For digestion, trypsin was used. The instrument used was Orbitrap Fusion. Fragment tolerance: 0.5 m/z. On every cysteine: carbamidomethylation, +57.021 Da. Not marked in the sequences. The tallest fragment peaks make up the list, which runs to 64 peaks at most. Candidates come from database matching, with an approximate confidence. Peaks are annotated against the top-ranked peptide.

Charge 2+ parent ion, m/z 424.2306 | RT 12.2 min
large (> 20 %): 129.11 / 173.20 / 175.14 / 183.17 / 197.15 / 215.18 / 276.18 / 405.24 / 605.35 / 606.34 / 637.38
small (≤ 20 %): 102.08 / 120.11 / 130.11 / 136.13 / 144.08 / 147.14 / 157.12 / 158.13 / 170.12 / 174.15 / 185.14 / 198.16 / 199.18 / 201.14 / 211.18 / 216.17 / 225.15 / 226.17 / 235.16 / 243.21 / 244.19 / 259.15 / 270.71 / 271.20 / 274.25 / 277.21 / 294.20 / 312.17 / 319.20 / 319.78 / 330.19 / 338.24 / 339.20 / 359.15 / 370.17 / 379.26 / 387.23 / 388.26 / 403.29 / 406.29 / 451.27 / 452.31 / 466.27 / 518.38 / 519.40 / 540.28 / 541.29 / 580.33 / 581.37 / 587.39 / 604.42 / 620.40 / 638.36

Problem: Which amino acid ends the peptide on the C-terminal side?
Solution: R, that is, arginine.

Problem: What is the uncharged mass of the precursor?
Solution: Subtract 1.00728 from the m/z and multiply the result by 2: 846.447 Da.

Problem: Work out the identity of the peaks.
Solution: 102.08 [a(1)], 157.12 [y(1)-H2O], 158.13 [y(1)-NH3], 175.14 [y(1)], 215.18 [a(2)], 225.15 [b(2)-H2O], 243.21 [b(2)], 259.15 [y(2)-NH3], 276.18 [y(2)], 312.17 [b(3)-H2O], 330.19 [b(3)], 387.23 [y(3)-H2O], 405.24 [y(3)], 406.29 [y(3) isotope], 518.38 [y(4)], 519.40 [y(4) isotope], 587.39 [y(5)-H2O], 605.35 [y(5)], 606.34 [y(5) isotope]

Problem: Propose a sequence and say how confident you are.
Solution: EISLETR (secure)